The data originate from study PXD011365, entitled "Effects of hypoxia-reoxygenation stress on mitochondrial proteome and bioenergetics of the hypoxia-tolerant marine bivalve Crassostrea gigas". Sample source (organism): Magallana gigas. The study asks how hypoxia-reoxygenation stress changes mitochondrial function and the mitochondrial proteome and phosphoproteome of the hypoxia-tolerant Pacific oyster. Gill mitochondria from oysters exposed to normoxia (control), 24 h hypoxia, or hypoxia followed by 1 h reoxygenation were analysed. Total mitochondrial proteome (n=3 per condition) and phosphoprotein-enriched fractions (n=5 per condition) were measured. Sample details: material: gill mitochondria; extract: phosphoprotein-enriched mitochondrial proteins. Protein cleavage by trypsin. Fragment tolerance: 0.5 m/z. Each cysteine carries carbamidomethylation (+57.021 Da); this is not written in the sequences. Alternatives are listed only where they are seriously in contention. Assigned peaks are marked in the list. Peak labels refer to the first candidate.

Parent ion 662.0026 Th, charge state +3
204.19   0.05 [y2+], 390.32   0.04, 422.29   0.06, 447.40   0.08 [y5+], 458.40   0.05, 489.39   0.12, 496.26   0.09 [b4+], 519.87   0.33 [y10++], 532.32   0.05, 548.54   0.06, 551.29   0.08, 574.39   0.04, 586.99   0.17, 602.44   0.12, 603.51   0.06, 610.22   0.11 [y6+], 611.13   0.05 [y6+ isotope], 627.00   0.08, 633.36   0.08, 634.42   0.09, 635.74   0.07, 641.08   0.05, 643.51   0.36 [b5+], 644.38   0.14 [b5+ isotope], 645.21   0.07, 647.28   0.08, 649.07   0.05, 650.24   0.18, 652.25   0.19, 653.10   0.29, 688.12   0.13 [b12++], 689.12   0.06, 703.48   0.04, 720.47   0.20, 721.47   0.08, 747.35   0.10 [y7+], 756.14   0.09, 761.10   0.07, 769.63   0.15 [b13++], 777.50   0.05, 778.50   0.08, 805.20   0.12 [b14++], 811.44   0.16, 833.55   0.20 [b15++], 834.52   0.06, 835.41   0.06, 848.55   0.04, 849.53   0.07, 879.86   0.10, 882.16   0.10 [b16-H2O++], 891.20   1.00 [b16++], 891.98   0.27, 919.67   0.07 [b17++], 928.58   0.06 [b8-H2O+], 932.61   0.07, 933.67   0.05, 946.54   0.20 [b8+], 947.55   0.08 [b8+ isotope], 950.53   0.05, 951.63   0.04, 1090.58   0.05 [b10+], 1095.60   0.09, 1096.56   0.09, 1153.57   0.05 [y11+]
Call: RLLLFSTDSGFHYAGDGK (prob. 99%)
PTMs: none
Molecular formula: C90H134N24O27
Calculated monoisotopic mass: 1982.9850 Da
Mass error: +0.5 ppm
Backbone bonds with an ion: 12 of 17
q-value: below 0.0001
Measured neutral mass: 1982.986 Da
Order not shown by the fragments: R1-L4, S6-T7, S9-G10